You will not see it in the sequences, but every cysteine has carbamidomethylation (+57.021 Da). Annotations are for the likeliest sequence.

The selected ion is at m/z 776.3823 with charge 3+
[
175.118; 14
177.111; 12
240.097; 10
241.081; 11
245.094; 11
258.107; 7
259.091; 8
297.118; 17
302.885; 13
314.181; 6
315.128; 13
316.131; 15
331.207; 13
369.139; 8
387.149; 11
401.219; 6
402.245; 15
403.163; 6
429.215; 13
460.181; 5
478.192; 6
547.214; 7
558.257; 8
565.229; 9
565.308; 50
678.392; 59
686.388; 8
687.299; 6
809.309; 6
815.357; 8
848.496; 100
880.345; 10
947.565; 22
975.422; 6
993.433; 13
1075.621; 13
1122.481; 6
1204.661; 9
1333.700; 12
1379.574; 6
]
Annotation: 175.118: y1+ +R, 331.207: y3+ +GV, 402.245: y4+ +A, 565.308: y5+ +Y, 678.392: y6+ +I, 848.496: y8+ +AV, 947.565: y9+ +V, 1075.621: y10+ +Q, 1204.661: y11+ +E, 1333.700: y12+ +E, 315.128: b3+ +QGQ(deam), 478.192: b4+ +Y, 565.229: b5+ +S, 809.309: b7+ +PM(ox), 880.345: b8+ +A, 993.433: b9+ +I, 1122.481: b10+ +E, 1379.574: b12+ +EQ, 314.181: y3-NH3+, 297.118: b3-H2O+, 460.181: b4-H2O+, 547.214: b5-H2O+, 975.422: b9-H2O+, 240.097: int EQ-H2O, 241.081: int EE-H2O, 245.094: int PM(ox), 258.107: int EQ, 259.091: int EE, 316.131: int PM(ox)A, 369.139: int EEQ-H2O, 387.149: int EEQ, 403.163: int SPM(ox)A, 429.215: int PM(ox)AI, 558.257: int PM(ox)AIE, 687.299: int PM(ox)AIEE
First choice: QGQ(deam)YSPM(ox)AIEEQVAVIYAGVR picked at isotope +1
Conf.: good, 90%
Mods: deamidation on Q3 and oxidation on M7
Calculated monoisotopic mass: 2325.1311 Da
Neutral mass: 2326.125 Da (M+1 peak)
Order not fixed by the main ion series: Q1-Q3, P6-M7, A14-V15, G19-V20

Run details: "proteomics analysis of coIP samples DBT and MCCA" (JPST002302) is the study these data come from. The sample comes from Mus musculus. Digestion protease: trypsin. Spectra were recorded on Q Exactive using HCD fragmentation.